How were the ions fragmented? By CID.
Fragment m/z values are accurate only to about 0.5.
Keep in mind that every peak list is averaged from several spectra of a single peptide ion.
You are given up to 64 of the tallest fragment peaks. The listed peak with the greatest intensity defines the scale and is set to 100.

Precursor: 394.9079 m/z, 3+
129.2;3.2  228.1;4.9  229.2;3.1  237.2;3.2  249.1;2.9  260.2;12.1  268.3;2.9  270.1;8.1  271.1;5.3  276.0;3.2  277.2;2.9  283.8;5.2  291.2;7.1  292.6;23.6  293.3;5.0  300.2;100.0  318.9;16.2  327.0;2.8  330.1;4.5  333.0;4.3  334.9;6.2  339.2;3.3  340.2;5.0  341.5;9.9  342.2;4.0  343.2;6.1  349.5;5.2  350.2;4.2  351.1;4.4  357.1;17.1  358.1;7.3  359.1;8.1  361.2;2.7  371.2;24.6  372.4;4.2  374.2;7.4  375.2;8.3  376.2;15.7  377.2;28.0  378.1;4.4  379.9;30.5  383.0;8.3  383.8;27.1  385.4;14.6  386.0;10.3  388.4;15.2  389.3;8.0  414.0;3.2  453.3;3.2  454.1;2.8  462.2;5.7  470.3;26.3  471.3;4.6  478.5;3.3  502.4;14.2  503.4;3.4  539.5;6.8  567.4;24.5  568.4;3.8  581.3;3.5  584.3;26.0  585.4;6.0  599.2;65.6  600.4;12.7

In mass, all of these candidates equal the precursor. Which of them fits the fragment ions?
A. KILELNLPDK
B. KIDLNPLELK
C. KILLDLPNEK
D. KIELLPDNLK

B; KIDLNPLELK.

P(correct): 99%
Peaks accounted for: 300.2 is y5++, 599.2 is y5, 470.3 is b4, 584.3 is b5, 371.2 is y3-H2O, 292.6 is b5++, 357.1 is b3 or y6++, 502.4 is y4, 260.2 is y2, 341.5 is b6++, 585.4 is b5 iso1, 372.4 is y3-H2O iso1, 503.4 is y4 iso1